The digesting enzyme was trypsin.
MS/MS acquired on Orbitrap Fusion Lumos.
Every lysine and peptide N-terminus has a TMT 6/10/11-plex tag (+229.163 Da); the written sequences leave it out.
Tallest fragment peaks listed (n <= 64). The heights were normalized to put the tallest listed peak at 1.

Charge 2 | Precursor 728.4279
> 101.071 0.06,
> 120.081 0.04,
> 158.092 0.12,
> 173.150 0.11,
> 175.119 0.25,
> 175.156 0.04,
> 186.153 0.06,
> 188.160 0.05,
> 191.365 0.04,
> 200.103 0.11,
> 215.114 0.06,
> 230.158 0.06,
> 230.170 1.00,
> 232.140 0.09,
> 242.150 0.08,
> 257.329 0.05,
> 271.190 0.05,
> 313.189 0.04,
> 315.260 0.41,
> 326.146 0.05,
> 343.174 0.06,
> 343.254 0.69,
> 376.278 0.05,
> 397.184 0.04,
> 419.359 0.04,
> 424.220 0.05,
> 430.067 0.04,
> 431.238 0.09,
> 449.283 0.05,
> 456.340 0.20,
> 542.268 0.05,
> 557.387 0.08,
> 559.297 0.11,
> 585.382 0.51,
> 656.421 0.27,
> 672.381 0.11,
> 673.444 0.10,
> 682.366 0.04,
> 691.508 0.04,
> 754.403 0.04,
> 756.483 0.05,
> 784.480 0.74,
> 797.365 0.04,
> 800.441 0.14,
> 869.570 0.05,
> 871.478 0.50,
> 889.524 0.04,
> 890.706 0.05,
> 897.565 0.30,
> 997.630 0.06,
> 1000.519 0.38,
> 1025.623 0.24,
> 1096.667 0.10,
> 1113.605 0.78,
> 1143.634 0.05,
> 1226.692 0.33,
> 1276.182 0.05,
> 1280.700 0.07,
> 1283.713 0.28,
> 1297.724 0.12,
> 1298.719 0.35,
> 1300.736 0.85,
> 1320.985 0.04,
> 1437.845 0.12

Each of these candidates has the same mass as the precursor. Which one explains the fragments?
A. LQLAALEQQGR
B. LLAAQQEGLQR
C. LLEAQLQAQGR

C, sequence LLEAQLQAQGR. Matching b and y ions: 5 for A, 5 for B and 17 for C.

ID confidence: secure, 99%
Assigned peaks:
y1 175.119
y2 232.140
y4 431.238
y5 559.297
y6 672.381
y7 800.441
y8 871.478
y9 1000.519
y10 1113.605
b1 343.254
b2 456.340
b3 585.382
b4 656.421
b5 784.480
b6 897.565
b7 1025.623
b8 1096.667
y1-17 158.092
y2-17 215.114
y3-17 343.174
y5-17 542.268
a1 315.260
a3 557.387
a5 756.483
a6 869.570
a7 997.630
int AQ 200.103
int QL 242.150
int AQL 313.189
immonium Q 101.071
tag ion 230.170